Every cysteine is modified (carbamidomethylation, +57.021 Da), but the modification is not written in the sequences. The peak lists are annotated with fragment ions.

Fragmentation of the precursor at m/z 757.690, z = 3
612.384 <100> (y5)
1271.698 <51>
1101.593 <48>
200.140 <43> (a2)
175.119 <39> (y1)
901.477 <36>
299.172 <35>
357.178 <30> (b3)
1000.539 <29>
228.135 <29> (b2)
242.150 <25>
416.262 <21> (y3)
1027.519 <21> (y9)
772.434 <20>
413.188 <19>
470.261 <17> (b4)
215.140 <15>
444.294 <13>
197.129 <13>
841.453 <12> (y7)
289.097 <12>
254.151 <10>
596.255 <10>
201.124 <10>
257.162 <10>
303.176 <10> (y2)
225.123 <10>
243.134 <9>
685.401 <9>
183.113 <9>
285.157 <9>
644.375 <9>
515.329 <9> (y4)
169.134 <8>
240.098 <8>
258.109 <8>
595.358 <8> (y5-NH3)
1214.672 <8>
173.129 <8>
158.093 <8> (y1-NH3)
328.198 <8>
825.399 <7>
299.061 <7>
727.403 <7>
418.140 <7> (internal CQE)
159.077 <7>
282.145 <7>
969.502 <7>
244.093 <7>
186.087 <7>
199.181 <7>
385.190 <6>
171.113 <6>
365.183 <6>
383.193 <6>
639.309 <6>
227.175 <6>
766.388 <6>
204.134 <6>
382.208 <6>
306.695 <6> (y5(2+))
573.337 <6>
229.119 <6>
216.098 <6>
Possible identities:
1) NIELICQEN[Deamidated]EGENDPVLQR - low
2) NIELICQ[Deamidated]ENEGENDPVLQR - very low
The doubt is over which residue is modified.
Precursor neutral mass: 2270.048 Da

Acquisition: Sample from Homo sapiens. Conditions of this sample: material: lymph node metastasis tissue; clinical group: metastatic melanoma; extract: tryptic peptides, SCX fractionated; method: nano-LC C18, Q Exactive top10 DDA; fraction: SCX fraction 40 mM KCl. Proteolysis was carried out with trypsin. Fragmentation by HCD.